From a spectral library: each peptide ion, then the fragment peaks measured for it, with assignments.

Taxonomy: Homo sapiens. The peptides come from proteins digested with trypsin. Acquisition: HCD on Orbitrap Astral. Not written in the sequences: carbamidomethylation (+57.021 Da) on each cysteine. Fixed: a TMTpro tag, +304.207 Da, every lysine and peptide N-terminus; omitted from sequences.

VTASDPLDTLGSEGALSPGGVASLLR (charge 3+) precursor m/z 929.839
175.119 15 y1; 183.149 7 internal PL-CO; 211.144 5 internal PL;
217.081 6 internal DT; 274.104 5 internal ASD; 288.203 5 y2;
311.171 6 internal PGGV; 326.171 32 internal DPL; 376.287 4 a1;
380.712 5; 382.208 4 internal PGGVA; 404.282 17 b1;
409.208 13; 427.219 4 internal PLDT; 438.242 27;
488.318 5 y4; 494.784 4; 505.328 7 b2;
559.355 7 y5; 576.368 11 b3; 593.817 11;
602.821 20; 650.357 6; 663.401 12 b4;
760.420 7 b5-H2O; 772.466 5 y8; 777.427 5;
778.426 100 b5; 852.495 4 y9-NH3; 869.519 66 y9;
956.550 43 y10; 988.565 12 b7; 1069.638 21 y11;
1103.592 12 b8; 1140.676 6 y12; 1186.625 5 b9-H2O;
1197.693 22 y13; 1204.643 6 b9; 1326.734 5 y14;
1470.794 14 y16
Match probability: 99%

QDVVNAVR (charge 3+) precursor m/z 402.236
110.071 3; 116.071 3; 142.096 3;
158.092 7 y1-NH3; 169.096 4; 175.118 17 y1;
186.088 3 internal NA; 187.107 5; 203.141 4;
214.118 3 internal VN; 217.140 4; 233.182 3;
234.186 3; 257.159 8 y2-NH3; 274.187 5 y2;
285.155 7 internal VNA; 292.672 3; 305.213 12 whole tag;
310.189 3; 322.240 7; 345.222 15 y3;
405.277 4 a1; 432.269 3; 433.272 23 b1;
442.240 12 y4-NH3; 459.266 84 y4; 470.236 3;
502.480 2; 531.272 3 b2-NH3; 541.309 4 y5-NH3;
547.295 4; 548.298 100 b2; 558.333 76 y5;
569.300 3; 619.373 4 a3; 646.364 3;
647.367 40 b3; 746.434 7 b4; 756.595 3;
957.271 4
Match probability: 99%

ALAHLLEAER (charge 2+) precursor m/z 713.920
110.071 40 H immonium; 120.080 15; 175.118 63 y1;
230.171 10; 251.148 11; 349.219 30;
375.199 22 y3; 376.253 31 b1; 405.761 22 b5++;
489.342 14 b2; 512.826 10; 526.823 31 b7++;
554.256 10; 560.371 55 b3; 564.311 12;
617.323 17 y5; 646.186 12; 668.367 9;
697.429 15 b4; 701.840 8; 706.411 10;
810.515 9 b5; 867.476 16 y7; 892.504 9;
938.510 15 y8; 1051.585 14 y9; 1106.765 9;
1197.675 20; 1212.691 10; 1252.680 15;
1254.677 19; 1264.702 23; 1265.693 71;
1266.699 100; 1268.704 20; 1269.708 29;
1270.714 44; 1271.720 49; 1295.696 18;
1297.689 11
Match probability: 99%